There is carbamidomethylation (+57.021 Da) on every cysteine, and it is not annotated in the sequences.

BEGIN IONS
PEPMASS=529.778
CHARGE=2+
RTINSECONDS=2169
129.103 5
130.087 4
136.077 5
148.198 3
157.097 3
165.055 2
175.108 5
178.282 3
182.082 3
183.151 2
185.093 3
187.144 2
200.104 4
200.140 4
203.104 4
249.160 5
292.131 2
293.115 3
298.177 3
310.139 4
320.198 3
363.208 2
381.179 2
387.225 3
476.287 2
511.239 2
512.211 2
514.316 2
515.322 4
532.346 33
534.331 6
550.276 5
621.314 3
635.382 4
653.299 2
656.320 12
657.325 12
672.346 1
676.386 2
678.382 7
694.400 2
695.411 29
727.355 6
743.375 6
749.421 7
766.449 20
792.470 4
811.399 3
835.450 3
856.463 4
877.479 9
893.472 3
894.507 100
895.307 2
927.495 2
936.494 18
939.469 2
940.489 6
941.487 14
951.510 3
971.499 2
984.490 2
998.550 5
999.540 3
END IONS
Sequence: TTIAKYAQY, secure, 99%
Elemental formula: C49H75N11O15
Calculated mass: 1057.5444 Da
Intensity explained: 75%
Neutral mass: 1057.541 Da
Order taken from the database: none
What each peak is: {"136.077": "imm Y", "175.108": "a_2", "182.082": "y_1", "185.093": "b_2-18", "200.104": "int(AQ)", "200.140": "int(AK)", "203.104": "b_2", "249.160": "b_5-18^2+", "292.131": "y_2-18", "293.115": "y_2-17", "298.177": "b_3-18", "310.139": "y_2", "381.179": "y_3", "387.225": "b_4", "476.287": "int(IAKY)", "515.322": "b_5", "532.346": "c_5", "656.320": "z_5", "657.325": "z_5+1", "678.382": "b_6", "694.400": "c_6-1", "695.411": "c_6", "727.355": "z_6", "743.375": "y_6", "749.421": "b_7", "766.449": "c_7", "856.463": "y_7", "877.479": "b_8", "894.507": "c_8", "940.489": "y_8-17", "941.487": "z_8"}

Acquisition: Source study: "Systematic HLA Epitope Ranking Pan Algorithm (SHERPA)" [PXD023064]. Species of origin: Homo sapiens. These peptides were analyzed without prior protease digestion. Spectra from Orbitrap Fusion Lumos, fragmentation method EThcD.